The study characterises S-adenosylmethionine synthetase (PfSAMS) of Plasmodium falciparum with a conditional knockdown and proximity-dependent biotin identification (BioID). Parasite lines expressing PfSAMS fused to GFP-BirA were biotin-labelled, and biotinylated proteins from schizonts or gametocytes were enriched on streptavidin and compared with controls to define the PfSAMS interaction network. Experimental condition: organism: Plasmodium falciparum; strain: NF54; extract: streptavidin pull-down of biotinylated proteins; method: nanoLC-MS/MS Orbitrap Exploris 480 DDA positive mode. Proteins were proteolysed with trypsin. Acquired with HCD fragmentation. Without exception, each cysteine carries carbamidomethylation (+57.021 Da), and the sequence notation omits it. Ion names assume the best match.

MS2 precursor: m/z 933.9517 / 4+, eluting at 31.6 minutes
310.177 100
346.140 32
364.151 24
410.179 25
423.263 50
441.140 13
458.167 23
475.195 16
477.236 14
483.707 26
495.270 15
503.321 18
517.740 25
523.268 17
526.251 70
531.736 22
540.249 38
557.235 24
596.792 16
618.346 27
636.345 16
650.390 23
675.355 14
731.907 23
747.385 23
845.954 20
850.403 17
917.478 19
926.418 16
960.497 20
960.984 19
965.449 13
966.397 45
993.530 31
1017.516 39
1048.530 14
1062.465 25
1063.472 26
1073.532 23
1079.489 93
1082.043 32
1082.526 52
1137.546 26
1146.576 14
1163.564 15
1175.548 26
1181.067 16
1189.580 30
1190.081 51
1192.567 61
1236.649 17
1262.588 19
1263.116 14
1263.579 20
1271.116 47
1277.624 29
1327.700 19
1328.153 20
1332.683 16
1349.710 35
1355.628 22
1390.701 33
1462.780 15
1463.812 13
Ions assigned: {"y2": 310.18, "internal-GTHN": 410.18, "y3": 423.26, "b4-NH3": 441.14, "b4": 458.17, "b9-NH3^2": 475.20, "b9^2": 483.71, "b10-NH3^2": 531.74, "b10^2": 540.25, "b5": 557.24, "b11^2": 596.79, "y10^2": 618.35, "y5": 650.39, "y11^2": 675.36, "y12^2": 731.91, "y14^2": 845.95, "b15^2": 850.40, "y16^2": 960.50, "b9": 966.40, "y8": 993.53, "y17^2": 1017.52, "b10-NH3": 1062.47, "b10-NH3 13C": 1063.47, "y18-NH3^2": 1073.53, "b10": 1079.49, "y18^2": 1082.04, "y19-NH3^2": 1137.55, "b11-NH3": 1175.55, "y20-NH3^2": 1181.07, "y20^2": 1189.58, "y20^2 13C": 1190.08, "b11": 1192.57, "y21-NH3^2": 1262.59, "y21^2": 1271.12, "y11-NH3": 1332.68, "y11": 1349.71, "b12": 1355.63, "y12": 1462.78}
Proposed sequence: NDNNVGTHNIIYSQENNDDLLNNKDDINIIYK
Probability: 99%
Modifications: none
Molecular formula: C158H246N46O59
Theoretical neutral mass: 3731.7663 Da
Precursor error: +3.0 ppm
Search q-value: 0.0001
Observed mass: 3731.778 Da
Order not fixed by the main ion series: N1-N4, G6-N9, S13-Q14, N17-D18, D19-L20, N23-K24, D25-I27, N28-I29, Y31-K32